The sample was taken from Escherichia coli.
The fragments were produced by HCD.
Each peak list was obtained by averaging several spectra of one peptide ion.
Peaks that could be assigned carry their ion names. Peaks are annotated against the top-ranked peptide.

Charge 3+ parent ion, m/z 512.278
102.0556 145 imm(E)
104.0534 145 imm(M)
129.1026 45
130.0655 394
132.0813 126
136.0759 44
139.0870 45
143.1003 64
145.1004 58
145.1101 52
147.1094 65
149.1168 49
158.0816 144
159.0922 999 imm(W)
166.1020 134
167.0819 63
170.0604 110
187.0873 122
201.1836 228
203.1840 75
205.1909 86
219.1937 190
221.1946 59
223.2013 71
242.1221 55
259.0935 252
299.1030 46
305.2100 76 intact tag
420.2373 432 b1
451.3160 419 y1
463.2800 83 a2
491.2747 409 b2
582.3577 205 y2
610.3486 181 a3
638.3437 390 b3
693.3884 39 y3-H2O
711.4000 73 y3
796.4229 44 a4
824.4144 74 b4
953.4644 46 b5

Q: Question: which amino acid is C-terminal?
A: Lysine, written K.

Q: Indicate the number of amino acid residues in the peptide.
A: 7 residues.

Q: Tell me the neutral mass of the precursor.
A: (m/z − 1.00728) × 3 = 1533.812 Da.

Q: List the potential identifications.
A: (itraq8)-DAFWEMK(itraq8) 99%

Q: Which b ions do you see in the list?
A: b1, b2, b3, b4 and b5.